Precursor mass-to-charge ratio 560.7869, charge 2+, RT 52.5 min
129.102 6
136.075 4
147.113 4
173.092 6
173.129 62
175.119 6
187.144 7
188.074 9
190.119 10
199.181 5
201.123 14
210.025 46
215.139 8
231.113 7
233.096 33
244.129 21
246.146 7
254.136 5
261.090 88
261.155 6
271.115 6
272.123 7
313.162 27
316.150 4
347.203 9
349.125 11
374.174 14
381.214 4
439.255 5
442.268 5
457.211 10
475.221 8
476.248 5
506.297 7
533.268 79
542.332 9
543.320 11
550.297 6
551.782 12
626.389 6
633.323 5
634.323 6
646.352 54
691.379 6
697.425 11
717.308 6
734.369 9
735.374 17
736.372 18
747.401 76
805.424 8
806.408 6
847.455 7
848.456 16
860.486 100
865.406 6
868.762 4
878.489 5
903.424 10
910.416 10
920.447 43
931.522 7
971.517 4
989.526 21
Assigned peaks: 860.49 (y8), 261.09 (b2), 533.27 (y5), 747.40 (y7), 646.35 (y6), 233.10 (a2), 989.53 (y9), 374.17 (b3), 551.78 (prec-H2O 2+), 457.21 (b4-H2O), 347.20 (y3), 475.22 (b4), 215.14 (internal LT), 187.14 (internal LT-CO), 173.09 (internal AT), 175.12 (y1), 476.25 (y4), 971.52 (y9-H2O)
Best hit: MELTLGEATR, 99%
Modified residues: none
Theoretical neutral mass: 1119.5594 Da
Matched intensity: 51%
Bond coverage: 8 of 9
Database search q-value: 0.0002
Organism: Dehalococcoides mccartyi

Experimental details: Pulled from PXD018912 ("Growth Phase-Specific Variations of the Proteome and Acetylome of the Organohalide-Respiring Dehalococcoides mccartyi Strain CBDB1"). Organism of origin: Dehalococcoides mccartyi CBDB1. The study examines how the proteome and the lysine acetylome of the organohalide-respiring bacterium Dehalococcoides mccartyi strain CBDB1 change across growth phases when it grows on 1,2,3-trichlorobenzene. Triplicate cultures were harvested in exponential and stationary phase. A second experiment also covered the inoculum and a control culture without electron acceptor, alongside transcript quantification of reductive dehalogenase genes. Sample conditions: strain: CBDB1; material: cells; medium: carbonate-buffered synthetic medium with acetate, hydrogen and 1,2,3-trichlorobenzene. For digestion, trypsin was used.